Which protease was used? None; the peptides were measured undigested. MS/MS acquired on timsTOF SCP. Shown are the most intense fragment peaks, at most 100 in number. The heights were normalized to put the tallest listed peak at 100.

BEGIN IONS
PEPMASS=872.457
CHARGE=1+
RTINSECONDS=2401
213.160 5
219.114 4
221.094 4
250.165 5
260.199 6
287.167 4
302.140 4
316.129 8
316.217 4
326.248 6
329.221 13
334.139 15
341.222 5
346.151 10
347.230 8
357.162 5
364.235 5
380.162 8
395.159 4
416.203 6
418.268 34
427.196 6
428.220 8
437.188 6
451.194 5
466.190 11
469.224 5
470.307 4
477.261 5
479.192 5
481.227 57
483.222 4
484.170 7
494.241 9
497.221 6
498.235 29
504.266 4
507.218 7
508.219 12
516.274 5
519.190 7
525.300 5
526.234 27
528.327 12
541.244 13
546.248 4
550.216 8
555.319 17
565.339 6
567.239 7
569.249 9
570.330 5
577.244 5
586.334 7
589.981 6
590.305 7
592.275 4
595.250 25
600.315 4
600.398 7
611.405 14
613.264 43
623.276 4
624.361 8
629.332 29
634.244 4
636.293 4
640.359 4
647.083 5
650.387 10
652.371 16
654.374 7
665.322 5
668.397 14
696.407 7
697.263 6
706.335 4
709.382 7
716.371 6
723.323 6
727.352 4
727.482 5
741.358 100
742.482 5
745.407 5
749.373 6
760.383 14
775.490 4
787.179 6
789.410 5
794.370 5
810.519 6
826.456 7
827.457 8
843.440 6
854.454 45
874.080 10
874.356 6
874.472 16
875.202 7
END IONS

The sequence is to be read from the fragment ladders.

The precursor sits at m/z 872.457 with charge 1+, so the neutral mass is 871.450 Da.

We read the y series from the C-terminus, starting from water plus a proton (19.018):
y2 260.199: +241.181 = a gap (could be K + L/I, in either order)
y3 347.230: +87.031 = S
y4 418.268: +71.038 = A
y5 565.339: +147.071 = F
y6 652.371: +87.032 = S
y7 709.382: +57.011 = G
Spacing between the final y ion and MH+: 163.08 = Y

b series, reading in from the N-terminus, initial value a proton (1.007):
b2 221.094: +220.087 = a gap (could be G + Y, in either order)
b 526.234: +305.140 = an unread stretch
b 613.264: +87.030 = S
b 741.358: +128.094 = K
What is left from the last b ion to MH+ less water: 113.09 = L/I

The peptide that matches is YGSFASKL, with a calculated mass of 871.444 Da. Telling L from I takes more than these masses.

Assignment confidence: 99%
Fragment ions:
ion	m/z
b(7)	741.358
precursor-H2O	854.454
b(6)	613.264
y(4)	418.268
a(5)	498.235
b(5)	526.234
b(6)-H2O	595.250
y(6)	652.371
y(3)-H2O	329.221
b(5)-H2O	508.219
y(3)	347.230
y(7)	709.382
y(2)	260.199
y(5)	565.339
b(4)-H2O	437.188
b(2)	221.094